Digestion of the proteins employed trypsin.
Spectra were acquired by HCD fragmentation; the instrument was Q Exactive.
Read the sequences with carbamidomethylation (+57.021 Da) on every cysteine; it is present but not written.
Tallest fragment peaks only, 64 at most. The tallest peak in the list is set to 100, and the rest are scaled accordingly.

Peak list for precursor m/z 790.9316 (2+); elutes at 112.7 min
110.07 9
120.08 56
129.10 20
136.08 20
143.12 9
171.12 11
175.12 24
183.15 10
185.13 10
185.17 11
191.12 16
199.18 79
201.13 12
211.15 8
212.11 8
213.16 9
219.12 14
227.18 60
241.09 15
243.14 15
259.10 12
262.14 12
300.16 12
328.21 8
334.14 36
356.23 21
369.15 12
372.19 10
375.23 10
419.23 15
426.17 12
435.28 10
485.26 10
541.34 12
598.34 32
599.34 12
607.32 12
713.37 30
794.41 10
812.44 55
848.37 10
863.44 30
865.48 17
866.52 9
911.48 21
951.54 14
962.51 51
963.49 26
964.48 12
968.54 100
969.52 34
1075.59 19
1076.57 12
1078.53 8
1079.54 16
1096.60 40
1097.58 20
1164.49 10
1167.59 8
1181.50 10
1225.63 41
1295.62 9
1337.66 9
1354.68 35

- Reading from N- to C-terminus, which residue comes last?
  R (arginine).

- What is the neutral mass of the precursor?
  It is 1579.849 Da, since (m/z − 1.00728) × 2 gives that value.

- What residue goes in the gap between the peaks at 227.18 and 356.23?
  Gap: 129.05 | Match: glutamate (E) | Residue mass: 129.04

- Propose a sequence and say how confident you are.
  LLEEQGVVDYFLR (secure, 99%)

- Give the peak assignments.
  175.12 (y1), 435.28 (y3), 598.34 (y4), 713.37 (y5), 812.44 (y6), 968.54 (y8), 1096.60 (y9), 1225.63 (y10), 1354.68 (y11), 227.18 (b2), 356.23 (b3), 485.26 (b4), 794.41 (y6-H2O), 1337.66 (y11-NH3), 199.18 (a2), 241.09 (internal-EE-H2O), 243.14 (internal-LE), 259.10 (internal-EE), 426.17 (internal-DYF), 120.08 (imm. F), 136.08 (imm. Y)